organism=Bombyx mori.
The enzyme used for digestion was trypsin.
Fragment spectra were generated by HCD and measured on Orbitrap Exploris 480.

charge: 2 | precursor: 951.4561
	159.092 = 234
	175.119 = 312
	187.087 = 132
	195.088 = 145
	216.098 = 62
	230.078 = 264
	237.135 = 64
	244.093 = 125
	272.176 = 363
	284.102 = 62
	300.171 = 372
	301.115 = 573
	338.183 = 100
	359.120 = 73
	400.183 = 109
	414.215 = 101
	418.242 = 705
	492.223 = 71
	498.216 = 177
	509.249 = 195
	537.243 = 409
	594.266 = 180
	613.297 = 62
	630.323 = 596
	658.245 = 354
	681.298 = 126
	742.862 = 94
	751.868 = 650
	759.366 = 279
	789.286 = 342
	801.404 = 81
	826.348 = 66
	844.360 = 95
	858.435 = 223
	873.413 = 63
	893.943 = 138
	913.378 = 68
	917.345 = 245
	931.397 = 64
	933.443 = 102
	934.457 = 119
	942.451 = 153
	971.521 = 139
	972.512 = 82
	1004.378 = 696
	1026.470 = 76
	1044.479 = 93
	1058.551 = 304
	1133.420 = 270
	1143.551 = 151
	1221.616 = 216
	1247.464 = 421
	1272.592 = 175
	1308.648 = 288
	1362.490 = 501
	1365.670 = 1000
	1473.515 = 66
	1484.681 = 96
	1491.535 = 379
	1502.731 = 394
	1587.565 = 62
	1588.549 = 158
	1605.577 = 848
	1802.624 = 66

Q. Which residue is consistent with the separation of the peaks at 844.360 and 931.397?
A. Observed 87.037, residue mass 87.032, matched to serine (S).

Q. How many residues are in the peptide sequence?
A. 19 residues long.

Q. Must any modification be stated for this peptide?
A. The answer is no.

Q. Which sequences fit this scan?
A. DGGAVHGSYSLVEPDGSVR
Certainty: confident, 99%

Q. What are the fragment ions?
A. 1365.670 -> y13 | 418.242 -> y4 | 751.868 -> y14²⁺ | 630.323 -> y6 | 301.115 -> b4 | 537.243 -> b6 | 1502.731 -> y14 | 175.119 -> y1 | 1058.551 -> y10 | 1308.648 -> y12 | 759.366 -> y7 | 230.078 -> b3 | 858.435 -> y8 | 1221.616 -> y11 | 509.249 -> a6 | 594.266 -> b7 | 1272.592 -> b13 | 942.451 -> precursor-H2O²⁺ | 1143.551 -> b12 | 195.088 -> int HG | 971.521 -> y9 | 893.943 -> y18²⁺ | 681.298 -> b8 | 400.183 -> b5 | 1484.681 -> b15 | 844.360 -> b9 | 742.862 -> y14-H2O²⁺ | 1044.479 -> b11 | 801.404 -> y15²⁺ | 1026.470 -> b11-H2O | 913.378 -> b10-H2O | 826.348 -> b9-H2O | 237.135 -> int VH | 931.397 -> b10 | 613.297 -> y6-NH3

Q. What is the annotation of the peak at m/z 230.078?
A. m/z 230.078 is identified as b3, representing the first 3 residues (DGG), charge 1+.

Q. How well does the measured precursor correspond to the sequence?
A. Calculation gives m/z 951.4530, hence an error of +3.2 ppm.

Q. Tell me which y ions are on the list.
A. y1, y4, y6, y7, y8, y9, y10, y11, y12, y13, y14, y15 and y18.